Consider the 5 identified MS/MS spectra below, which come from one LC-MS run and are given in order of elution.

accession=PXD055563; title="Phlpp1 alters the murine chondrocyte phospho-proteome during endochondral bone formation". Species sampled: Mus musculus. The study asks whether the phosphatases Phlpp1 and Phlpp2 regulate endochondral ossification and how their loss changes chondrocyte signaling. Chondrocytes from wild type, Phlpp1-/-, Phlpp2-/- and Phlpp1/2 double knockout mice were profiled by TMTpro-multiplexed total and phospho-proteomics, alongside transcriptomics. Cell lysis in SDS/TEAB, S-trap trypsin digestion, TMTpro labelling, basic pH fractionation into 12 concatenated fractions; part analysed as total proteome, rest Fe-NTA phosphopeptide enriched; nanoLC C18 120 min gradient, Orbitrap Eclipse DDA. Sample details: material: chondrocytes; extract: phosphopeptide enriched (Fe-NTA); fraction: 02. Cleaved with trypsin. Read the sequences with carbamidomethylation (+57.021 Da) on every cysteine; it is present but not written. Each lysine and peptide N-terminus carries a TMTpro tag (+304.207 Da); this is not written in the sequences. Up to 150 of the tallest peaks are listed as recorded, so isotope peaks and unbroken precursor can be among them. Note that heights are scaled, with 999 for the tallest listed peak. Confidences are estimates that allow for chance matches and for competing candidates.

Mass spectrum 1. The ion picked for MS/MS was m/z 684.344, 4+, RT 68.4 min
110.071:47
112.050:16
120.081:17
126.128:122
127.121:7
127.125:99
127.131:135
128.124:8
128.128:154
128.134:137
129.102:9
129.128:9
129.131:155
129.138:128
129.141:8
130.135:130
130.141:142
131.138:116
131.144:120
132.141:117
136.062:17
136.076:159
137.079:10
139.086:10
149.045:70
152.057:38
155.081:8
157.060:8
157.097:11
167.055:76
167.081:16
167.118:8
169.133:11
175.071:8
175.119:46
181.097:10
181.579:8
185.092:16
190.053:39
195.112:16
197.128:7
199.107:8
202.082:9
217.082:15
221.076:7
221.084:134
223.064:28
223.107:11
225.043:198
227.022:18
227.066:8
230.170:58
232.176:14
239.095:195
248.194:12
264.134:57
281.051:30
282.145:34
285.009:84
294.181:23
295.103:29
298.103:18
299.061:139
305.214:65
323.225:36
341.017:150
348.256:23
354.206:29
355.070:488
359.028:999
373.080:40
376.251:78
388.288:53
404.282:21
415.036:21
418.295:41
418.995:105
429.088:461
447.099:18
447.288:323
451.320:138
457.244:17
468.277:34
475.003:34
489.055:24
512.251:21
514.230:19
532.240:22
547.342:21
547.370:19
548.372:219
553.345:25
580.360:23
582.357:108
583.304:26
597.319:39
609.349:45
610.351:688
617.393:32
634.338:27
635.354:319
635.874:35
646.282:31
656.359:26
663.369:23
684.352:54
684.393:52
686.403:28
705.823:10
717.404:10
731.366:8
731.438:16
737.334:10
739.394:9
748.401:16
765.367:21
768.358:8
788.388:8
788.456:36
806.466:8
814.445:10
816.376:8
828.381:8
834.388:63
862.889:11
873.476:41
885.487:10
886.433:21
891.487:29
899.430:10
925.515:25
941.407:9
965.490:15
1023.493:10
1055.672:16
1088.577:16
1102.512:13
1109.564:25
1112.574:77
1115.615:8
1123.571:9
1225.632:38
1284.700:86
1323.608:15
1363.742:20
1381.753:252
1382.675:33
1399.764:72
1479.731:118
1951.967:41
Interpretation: AAYPPSYSNPPVYHGNS(ph)PK
P(correct): 0.99
Runners-up: none found
Formula: C110[13C]14H183N26[15N]4O37P
Cleavages seen: 10 of 18
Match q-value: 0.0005
Identified fragments:
y1	451.32
y2	548.37
y5	886.43
y6	1023.49
y6++	512.25
y9	1382.68
y10	1479.73
b1	376.25
b2	447.29
b3	610.35
b6	891.49
y3-H3PO4	617.39
y4-H3PO4	731.44
y5-H3PO4	788.46
y6-H3PO4	925.52
y7-H3PO4	1088.58
y9-H3PO4	1284.70
y10-H3PO4	1381.75
y10-H2O++	731.37
y11-H3PO4++	748.40
y11-H2O++	788.39
y15-H3PO4++	965.49
b6-H2O	873.48
b8-H2O	1123.57
a1	348.26
a3	582.36
int(PPS-H2O)	264.13
int(PPS)	282.15
int(PPV)	294.18
int(PPVY)	457.24
int(PPSYS)	532.24
int(PPSYSN)	646.28
H immonium	110.07
Y immonium	136.08
cleaved tag	305.21
reporter ion	126.13
reporter ion	127.12
reporter ion	127.13
reporter ion	127.13
reporter ion	128.12
reporter ion	128.13
reporter ion	128.13
reporter ion	129.13
reporter ion	129.13
reporter ion	129.14
reporter ion	129.14
reporter ion	130.14
reporter ion	130.14
reporter ion	131.14
reporter ion	131.14
reporter ion	132.14
Y immonium iso1	137.08

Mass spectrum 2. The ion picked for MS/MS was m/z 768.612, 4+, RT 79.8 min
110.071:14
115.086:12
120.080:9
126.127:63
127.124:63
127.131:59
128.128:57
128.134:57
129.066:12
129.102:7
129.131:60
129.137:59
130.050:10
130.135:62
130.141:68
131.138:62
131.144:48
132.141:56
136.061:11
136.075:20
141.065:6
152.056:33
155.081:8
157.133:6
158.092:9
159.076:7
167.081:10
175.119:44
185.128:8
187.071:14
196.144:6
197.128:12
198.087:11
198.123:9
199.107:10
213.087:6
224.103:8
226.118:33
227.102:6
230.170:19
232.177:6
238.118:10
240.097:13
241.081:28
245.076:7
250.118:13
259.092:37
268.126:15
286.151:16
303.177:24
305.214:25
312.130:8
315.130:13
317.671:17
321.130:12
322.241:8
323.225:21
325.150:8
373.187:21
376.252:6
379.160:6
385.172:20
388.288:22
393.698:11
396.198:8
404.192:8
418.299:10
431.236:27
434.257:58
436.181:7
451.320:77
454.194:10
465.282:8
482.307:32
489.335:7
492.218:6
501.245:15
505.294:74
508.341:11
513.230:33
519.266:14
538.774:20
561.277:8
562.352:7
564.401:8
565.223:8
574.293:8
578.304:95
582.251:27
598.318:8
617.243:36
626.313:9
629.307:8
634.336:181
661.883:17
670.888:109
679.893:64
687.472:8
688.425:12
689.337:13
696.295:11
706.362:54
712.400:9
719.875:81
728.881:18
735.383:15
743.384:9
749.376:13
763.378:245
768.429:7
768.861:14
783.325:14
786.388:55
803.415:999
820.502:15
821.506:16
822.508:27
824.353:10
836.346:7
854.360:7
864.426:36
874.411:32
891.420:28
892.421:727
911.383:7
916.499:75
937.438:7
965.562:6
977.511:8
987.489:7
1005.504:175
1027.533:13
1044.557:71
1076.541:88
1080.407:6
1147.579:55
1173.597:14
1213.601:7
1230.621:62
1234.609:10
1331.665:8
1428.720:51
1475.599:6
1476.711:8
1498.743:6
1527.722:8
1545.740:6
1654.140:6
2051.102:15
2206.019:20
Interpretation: EAEEELAASGGQS(ph)PTGEQIPQFQQR
P(correct): 0.95
Runners-up: none found
Formula: C120[13C]7H201N34[15N]2O50P
Cleavages seen: 22 of 24
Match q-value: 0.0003
Identified fragments:
y1	175.12
y2	303.18
y3	431.24
y4	578.30
y5	706.36
y6	803.42
y7	916.50
y8	1044.56
y9	1173.60
y10	1230.62
y11	1331.67
y12	1428.72
b1	434.26
b2	505.29
b3	634.34
b4	763.38
b5	892.42
b6	1005.50
b7	1076.54
b8	1147.58
b9	1234.61
b12	1476.71
y1-NH3	158.09
y2-NH3	286.15
y4-NH3	561.28
y5-NH3	689.34
y6-NH3	786.39
y6-NH3++	393.70
y8-NH3	1027.53
y10-NH3	1213.60
y13-H3PO4++	749.38
b5-H2O	874.41
b6-H2O	987.49
b13-H3PO4	1545.74
a4	735.38
a5	864.43
a6	977.51
int(AS-H2O)	141.07
int(LA-CO)	157.13
int(AS)	159.08
int(LA)	185.13
int(GE)	187.07
int(PQ-CO)	198.12
int(PT)	199.11
int(PQ)	226.12
int(EE-H2O)	241.08
int(EE)	259.09
int(GEQ)	315.13
int(PQF)	373.19
int(PTGE)	385.17
int(QFQ)	404.19
int(PQFQ)	501.25
int(PTGEQ)	513.23
int(PTGEQI)	626.31
int(PQFQQ)	629.31
F immonium	120.08
cleaved tag	305.21
reporter ion	126.13
reporter ion	127.12
reporter ion	127.13
reporter ion	128.13
reporter ion	128.13
reporter ion	129.13
reporter ion	129.14
reporter ion	130.14
reporter ion	130.14
reporter ion	131.14
reporter ion	131.14
reporter ion	132.14

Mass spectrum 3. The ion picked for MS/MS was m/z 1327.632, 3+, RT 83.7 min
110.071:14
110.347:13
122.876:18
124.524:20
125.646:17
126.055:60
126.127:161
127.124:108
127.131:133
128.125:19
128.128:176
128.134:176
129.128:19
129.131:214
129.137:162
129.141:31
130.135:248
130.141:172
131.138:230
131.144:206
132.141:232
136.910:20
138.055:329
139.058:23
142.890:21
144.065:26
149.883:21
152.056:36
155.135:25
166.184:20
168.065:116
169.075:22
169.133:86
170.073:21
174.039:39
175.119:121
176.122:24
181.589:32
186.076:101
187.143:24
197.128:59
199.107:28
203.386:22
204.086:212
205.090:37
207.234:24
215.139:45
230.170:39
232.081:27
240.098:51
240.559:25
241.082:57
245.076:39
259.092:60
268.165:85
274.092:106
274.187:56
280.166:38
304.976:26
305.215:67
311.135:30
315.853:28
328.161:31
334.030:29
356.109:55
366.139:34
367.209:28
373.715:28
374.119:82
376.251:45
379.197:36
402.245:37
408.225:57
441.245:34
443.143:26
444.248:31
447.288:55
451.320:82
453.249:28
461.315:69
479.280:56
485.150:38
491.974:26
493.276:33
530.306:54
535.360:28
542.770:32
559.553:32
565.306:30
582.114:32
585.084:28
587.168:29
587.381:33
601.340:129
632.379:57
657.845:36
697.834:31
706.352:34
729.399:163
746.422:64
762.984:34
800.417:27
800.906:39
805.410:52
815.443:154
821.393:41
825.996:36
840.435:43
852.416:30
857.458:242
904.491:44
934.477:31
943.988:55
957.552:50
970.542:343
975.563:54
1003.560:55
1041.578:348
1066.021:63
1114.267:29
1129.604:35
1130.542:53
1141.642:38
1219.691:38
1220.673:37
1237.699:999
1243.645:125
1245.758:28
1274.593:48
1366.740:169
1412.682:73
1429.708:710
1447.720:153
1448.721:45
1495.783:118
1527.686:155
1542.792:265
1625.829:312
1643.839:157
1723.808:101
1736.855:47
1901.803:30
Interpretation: RGNNSAVGS(ph)NADLTIEEDEEEEPVALQQAQQVR
P(correct): 0.85
Runners-up: RGNNS(ph)AVGSNADLTIEEDEEEEPVALQQAQQVR (0.15)
Formula: C154[13C]7H264N47[15N]2O66P
Cleavages seen: 18 of 32
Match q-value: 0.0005
Identified fragments, taking the likeliest candidate:
y1	175.12
y2	274.19
y3	402.25
y4	530.31
y5	601.34
y6	729.40
y7	857.46
y8	970.54
y9	1041.58
y11	1237.70
y12	1366.74
y13	1495.78
b1	461.32
b3	632.38
b4	746.42
b4++	373.72
b6	904.49
b7	1003.56
b12	1527.69
y7-NH3	840.44
y11-NH3	1220.67
y15-NH3	1736.86
b5-H2O	815.44
b5-H2O++	408.23
b7-H2O++	493.28
b9-H3PO4	1129.60
b9-H3PO4++	565.31
b10-H3PO4	1243.65
b11-H3PO4++	657.85
b11-H2O++	697.83
b12-H3PO4	1429.71
b13-H3PO4	1542.79
b14-H3PO4	1643.84
b14-H2O	1723.81
a7	975.56
int(PV-CO)	169.13
int(LT-CO)	187.14
int(PV)	197.13
int(LT)	215.14
int(EE-H2O)	241.08
int(ED)	245.08
int(EE)	259.09
int(PVA)	268.17
int(QQA)	328.16
int(EED-H2O)	356.11
int(EED)	374.12
int(ALQQ)	441.25
cleaved tag	305.22
reporter ion	126.13
reporter ion	127.12
reporter ion	127.13
reporter ion	128.13
reporter ion	128.13
reporter ion	128.13
reporter ion	129.13
reporter ion	129.13
reporter ion	129.14
reporter ion	129.14
reporter ion	130.14
reporter ion	130.14
reporter ion	131.14
reporter ion	131.14
reporter ion	132.14
y1 iso1	176.12

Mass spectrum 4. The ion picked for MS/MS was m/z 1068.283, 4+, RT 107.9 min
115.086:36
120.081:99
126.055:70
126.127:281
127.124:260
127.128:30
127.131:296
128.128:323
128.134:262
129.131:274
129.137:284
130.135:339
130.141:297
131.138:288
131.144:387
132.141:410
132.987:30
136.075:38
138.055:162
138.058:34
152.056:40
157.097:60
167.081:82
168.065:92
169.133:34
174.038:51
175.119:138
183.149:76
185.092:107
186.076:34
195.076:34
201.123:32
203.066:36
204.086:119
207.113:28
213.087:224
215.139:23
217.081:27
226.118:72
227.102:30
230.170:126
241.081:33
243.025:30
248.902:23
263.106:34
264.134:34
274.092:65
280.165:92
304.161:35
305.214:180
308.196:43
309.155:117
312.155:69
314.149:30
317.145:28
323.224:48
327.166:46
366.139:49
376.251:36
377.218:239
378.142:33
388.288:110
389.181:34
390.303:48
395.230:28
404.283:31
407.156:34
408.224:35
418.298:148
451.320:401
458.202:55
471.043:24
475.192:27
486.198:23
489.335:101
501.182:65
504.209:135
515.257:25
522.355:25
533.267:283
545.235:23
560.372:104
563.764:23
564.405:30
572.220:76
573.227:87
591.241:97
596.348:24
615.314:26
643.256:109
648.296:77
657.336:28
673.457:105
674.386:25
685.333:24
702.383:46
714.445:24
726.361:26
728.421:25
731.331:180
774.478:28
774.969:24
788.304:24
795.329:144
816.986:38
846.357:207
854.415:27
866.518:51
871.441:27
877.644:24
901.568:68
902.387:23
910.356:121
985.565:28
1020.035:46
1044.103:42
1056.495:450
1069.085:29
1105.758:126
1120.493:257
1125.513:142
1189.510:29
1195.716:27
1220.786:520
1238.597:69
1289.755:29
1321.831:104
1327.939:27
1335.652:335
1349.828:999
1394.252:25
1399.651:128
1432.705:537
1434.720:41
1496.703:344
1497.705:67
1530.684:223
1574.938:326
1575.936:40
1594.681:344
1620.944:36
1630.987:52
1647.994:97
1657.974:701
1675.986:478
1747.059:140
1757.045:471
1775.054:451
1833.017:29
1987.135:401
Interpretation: LAALKDEPQTVPDVPSFGDSPPLS(ph)PIDM(ox)DTQER
P(correct): 0.99
Runners-up: none found
Formula: C171[13C]14H296N41[15N]4O65PS
Cleavages seen: 19 of 32
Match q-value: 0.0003
Identified fragments:
y1	175.12
y2	304.16
y4	533.27
y5	648.30
y6	795.33
y7	910.36
y9	1120.49
y13	1594.68
b1	418.30
b2	489.34
b3	560.37
b4	673.46
b5	1105.76
b6	1220.79
b7	1349.83
b9	1574.94
b10	1675.99
b11	1775.05
b13	1987.14
y4-H2O	515.26
y6-CH4SO	731.33
y7-CH4SO	846.36
y9-CH4SO	1056.50
y10-H3PO4	1189.51
y12-H3PO4	1399.65
y13-H3PO4	1496.70
y13-CH4SO	1530.68
b10-H2O	1657.97
b11-H2O	1757.05
b13-NH3++	985.57
a1	390.30
a7	1321.83
a10	1647.99
a11	1747.06
int(PS-CO)	157.10
int(PS-H2O)	167.08
int(PS)	185.09
int(TV)	201.12
int(DS)	203.07
int(PD)	213.09
int(DT)	217.08
int(PQ)	226.12
int(EP)	227.10
int(PPL)	308.20
int(PQT-H2O)	309.16
int(VPD)	312.16
int(PQT)	327.17
int(PLS(ph))	378.14
int(PSFG)	389.18
int(SPPL)	395.23
int(SFGD)	407.16
int(PPLS(ph))	475.19
int(PSFGD)	504.21
int(PSFGDS)	591.24
int(PPLS(ph)PI)	685.33
F immonium	120.08
cleaved tag	305.21
reporter ion	126.13
reporter ion	127.12
reporter ion	127.13
reporter ion	127.13
reporter ion	128.13
reporter ion	128.13
reporter ion	129.13
reporter ion	129.14
reporter ion	130.14
reporter ion	130.14
reporter ion	131.14
reporter ion	131.14
reporter ion	132.14
y13-H3PO4 iso1	1497.71
b9 iso1	1575.94

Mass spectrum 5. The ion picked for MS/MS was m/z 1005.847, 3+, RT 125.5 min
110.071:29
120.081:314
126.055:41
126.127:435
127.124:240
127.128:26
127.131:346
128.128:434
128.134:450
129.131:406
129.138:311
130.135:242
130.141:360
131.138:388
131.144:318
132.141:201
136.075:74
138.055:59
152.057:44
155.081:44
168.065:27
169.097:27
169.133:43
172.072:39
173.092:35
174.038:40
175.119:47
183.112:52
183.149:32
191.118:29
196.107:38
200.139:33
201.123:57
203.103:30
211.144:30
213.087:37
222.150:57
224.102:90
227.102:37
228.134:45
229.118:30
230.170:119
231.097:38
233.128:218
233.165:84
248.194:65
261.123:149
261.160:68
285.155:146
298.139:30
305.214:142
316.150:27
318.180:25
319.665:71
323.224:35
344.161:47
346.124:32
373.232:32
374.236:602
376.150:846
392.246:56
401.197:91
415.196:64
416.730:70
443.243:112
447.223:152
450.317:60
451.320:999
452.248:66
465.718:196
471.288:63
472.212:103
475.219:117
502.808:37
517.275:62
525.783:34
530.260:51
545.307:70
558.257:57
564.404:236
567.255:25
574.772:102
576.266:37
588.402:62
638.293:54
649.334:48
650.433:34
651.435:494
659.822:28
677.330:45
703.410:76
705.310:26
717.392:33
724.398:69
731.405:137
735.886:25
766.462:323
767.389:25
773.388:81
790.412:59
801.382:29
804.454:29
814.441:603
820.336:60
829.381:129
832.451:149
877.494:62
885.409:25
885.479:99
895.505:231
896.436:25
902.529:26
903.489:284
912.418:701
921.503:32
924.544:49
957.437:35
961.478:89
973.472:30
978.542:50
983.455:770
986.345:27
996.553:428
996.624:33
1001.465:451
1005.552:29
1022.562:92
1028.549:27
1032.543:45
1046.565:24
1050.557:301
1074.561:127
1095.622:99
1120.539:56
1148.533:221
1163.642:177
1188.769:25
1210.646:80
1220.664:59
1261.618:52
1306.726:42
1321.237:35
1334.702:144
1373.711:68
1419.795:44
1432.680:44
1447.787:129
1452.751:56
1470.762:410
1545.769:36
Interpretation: S(ph)PPYTAFLGNLPYDVTEDSIK
P(correct): 0.99
Runners-up: none found
Formula: C123[13C]14H210N25[15N]4O44P
Cleavages seen: 16 of 20
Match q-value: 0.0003
Identified fragments:
y1	451.32
y2	564.40
y3	651.44
y4	766.46
y5	895.51
y6	996.55
y7	1095.62
y8	1210.65
y9	1373.71
y10	1470.76
y10++	735.89
b1	472.21
b4	829.38
b6	1001.47
b7	1148.53
b8	1261.62
b10	1432.68
b11	1545.77
y5-H2O	877.49
y6-H2O	978.54
y10-H2O	1452.75
b2-H3PO4	471.29
b4-H3PO4	731.41
b5-H3PO4	832.45
b5-H2O	912.42
b6-H3PO4	903.49
b6-H2O	983.46
b7-H3PO4	1050.56
b8-H3PO4	1163.64
b9-H3PO4	1220.66
b10-H3PO4	1334.70
b11-H3PO4	1447.79
a4	801.38
a6	973.47
a7	1120.54
int(TA-H2O)	155.08
int(GN)	172.07
int(TA)	173.09
int(VT-H2O)	183.11
int(LP-CO)	183.15
int(NL-CO)	200.14
int(VT)	201.12
int(TE-CO)	203.10
int(LP)	211.14
int(TE-H2O)	213.09
int(NL)	228.13
int(TE)	231.10
int(PY-CO)	233.13
int(FL-CO)	233.17
int(PY)	261.12
int(FL)	261.16
int(LGN)	285.16
int(DVT-H2O)	298.14
int(DVT)	316.15
int(FLG)	318.18
int(TED)	346.12
int(PYD)	376.15
int(PYDV)	475.22
int(PPYTA)	530.26
int(PYDVT)	576.27
int(PPYTAF)	677.33
int(PYDVTE)	705.31
F immonium	120.08
Y immonium	136.08
cleaved tag	305.21
reporter ion	126.13
reporter ion	127.12
reporter ion	127.13
reporter ion	127.13
reporter ion	128.13
reporter ion	128.13
reporter ion	129.13
reporter ion	129.14
reporter ion	130.14
reporter ion	130.14
reporter ion	131.14
reporter ion	131.14
reporter ion	132.14